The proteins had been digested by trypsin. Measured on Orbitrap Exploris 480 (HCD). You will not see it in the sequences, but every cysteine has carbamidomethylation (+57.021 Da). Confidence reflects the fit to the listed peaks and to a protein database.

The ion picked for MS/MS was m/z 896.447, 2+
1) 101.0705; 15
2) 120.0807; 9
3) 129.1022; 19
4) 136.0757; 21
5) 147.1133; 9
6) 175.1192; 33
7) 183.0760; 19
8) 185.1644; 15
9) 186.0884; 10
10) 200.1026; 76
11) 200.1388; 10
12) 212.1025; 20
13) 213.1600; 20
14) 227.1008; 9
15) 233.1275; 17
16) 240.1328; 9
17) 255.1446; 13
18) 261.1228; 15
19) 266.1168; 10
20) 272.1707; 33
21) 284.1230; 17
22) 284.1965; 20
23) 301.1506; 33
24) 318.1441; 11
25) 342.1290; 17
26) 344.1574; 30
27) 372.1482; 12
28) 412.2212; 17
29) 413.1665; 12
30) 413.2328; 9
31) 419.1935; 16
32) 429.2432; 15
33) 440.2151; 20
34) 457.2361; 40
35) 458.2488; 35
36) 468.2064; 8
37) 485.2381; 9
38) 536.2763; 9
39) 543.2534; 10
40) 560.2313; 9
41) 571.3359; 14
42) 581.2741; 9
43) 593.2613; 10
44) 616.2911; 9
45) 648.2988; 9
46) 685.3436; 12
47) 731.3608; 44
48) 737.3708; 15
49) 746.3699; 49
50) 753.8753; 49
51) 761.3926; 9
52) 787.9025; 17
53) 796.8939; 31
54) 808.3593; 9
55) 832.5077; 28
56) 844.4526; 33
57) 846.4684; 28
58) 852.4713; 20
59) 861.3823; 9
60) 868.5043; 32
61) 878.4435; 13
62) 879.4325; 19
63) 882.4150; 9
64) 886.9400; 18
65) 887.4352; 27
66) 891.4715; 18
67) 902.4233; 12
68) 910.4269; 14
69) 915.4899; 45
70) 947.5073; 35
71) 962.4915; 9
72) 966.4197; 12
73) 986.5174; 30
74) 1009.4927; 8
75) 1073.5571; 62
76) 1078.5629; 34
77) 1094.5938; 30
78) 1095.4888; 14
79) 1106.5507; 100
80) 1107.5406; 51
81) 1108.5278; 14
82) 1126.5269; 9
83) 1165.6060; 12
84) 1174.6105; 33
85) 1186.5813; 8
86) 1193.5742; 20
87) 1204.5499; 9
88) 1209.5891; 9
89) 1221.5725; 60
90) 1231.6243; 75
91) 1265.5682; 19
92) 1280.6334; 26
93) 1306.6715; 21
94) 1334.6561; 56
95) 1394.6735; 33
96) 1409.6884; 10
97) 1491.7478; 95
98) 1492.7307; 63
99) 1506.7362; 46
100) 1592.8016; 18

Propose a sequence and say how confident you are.
AQTPYGTSAAICIWPR (firm)

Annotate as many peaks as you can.
* 175.1192 = y1 +R
* 272.1707 = y2 +P
* 458.2488 = y3 +W
* 571.3359 = y4 +I
* 731.3608 = y5 +C
* 844.4526 = y6 +I
* 915.4899 = y7 +A
* 986.5174 = y8 +A
* 1073.5571 = y9 +S
* 1174.6105 = y10 +T
* 1231.6243 = y11 +G
* 1394.6735 = y12 +Y
* 1491.7478 = y13 +P
* 746.3699 = y13^2
* 1592.8016 = y14 +T
* 796.8939 = y14^2
* 200.1026 = b2 +AQ
* 301.1506 = b3 +T
* 1221.5725 = b12
* 1334.6561 = b13 +I
* 255.1446 = y2-NH3
* 737.3708 = y13-H2O^2
* 787.9025 = y14-H2O^2
* 183.0760 = b2-NH3
* 284.1230 = b3-NH3
* 543.2534 = b5-H2O
* 1204.5499 = b12-NH3
* 887.4352 = precursor-H2O^2
* 233.1275 = int. PY-CO
* 261.1228 = int. PY
* 318.1441 = int. PYG
* 419.1935 = int. TPYG
* 101.0705 = Imm-Q
* 136.0757 = Imm-Y

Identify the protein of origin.
Deoxyribose-phosphate aldolase (deoC1, Q1MMW1, Rhizobium johnstonii), residues 38 to 53 (shared; other genes: 5).

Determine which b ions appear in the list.
b2, b3, b12 and b13.

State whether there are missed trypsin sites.
Missed cleavages: none.